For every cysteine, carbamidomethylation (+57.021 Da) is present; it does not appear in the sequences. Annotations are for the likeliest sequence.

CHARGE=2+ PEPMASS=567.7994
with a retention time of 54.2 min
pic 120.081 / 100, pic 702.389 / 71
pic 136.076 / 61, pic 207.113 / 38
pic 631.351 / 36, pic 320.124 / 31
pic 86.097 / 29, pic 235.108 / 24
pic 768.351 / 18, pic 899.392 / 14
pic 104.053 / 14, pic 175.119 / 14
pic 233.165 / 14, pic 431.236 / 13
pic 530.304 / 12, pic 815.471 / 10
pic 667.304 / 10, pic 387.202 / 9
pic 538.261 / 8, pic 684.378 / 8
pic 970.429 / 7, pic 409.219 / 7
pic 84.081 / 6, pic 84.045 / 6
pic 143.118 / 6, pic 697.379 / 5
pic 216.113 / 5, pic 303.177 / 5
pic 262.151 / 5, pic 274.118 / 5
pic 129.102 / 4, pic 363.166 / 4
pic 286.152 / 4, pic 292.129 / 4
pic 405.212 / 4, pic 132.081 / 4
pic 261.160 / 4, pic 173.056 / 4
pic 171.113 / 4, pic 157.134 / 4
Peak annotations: 120.081 Imm-F; 702.389 y6+; 631.351 y5+; 320.124 b3+; 86.097 Imm-L/I; 175.119 y1+; 233.165 int(FI-CO); 431.236 y3+; 530.304 y4+; 815.471 y7+; 684.378 y6-H2O+; 84.045 Imm-Q-NH3; 303.177 y2+; 286.152 y2-NH3+; 292.129 a3+; 261.160 int(FI); 173.056 b2+
First choice: GDFIATVQQR, probability 99%
Chemical formula: C49H79N15O16 | Calculated monoisotopic mass: 1133.5829 Da | Precursor mass error: +1.2 ppm | Explained intensity: 58% | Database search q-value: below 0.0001 | Residues whose order the peaks leave open: G1-D2
Looks chimeric with: YAMTEEFSR [z=2] - 235.108 b2+; 262.151 y2+; 409.219 y3+; 538.261 y4+; 667.304 y5+; 768.351 y6+; 899.392 y7+; 970.429 y8+

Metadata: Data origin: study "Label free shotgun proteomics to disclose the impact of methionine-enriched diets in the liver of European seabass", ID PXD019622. Organism: Dicentrarchus labrax. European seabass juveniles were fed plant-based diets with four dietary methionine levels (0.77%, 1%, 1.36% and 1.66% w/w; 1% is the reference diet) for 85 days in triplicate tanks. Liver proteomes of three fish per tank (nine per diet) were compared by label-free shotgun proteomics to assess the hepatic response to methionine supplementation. The sample: material: liver; time: 85 days of feeding. For digestion, trypsin was used. The measurements were made on Q Exactive.